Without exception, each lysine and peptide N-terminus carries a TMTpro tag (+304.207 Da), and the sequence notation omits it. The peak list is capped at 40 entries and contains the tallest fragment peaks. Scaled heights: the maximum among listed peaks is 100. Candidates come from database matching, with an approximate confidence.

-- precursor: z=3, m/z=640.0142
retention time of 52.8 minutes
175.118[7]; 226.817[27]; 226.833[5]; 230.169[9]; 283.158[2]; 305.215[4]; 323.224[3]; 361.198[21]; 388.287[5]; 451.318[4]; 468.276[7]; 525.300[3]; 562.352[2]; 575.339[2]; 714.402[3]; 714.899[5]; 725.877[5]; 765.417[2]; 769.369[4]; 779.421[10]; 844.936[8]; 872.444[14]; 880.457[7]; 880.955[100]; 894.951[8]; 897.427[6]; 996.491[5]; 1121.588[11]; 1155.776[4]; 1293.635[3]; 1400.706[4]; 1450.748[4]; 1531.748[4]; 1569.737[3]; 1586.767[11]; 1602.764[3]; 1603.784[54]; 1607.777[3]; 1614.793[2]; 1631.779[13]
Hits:
1. YGDEQVKQ(deam)WR (prob. 0.99)
PTMs: deamidation on Q8
Monoisotopic mass: 1917.0242 Da
Bond coverage: 8 of 9
Peak labels:
m/z 175.118: y1
m/z 361.198: y2
m/z 575.339: y6^2
m/z 1450.748: y9
m/z 725.877: y9^2
m/z 468.276: b1
m/z 525.300: b2
m/z 769.369: b4
m/z 897.427: b5
m/z 996.491: b6
m/z 714.899: b7^2
m/z 779.421: b8^2
m/z 305.215: whole tag

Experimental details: The digest was prepared with trypsin. Recorded on Orbitrap Fusion Lumos.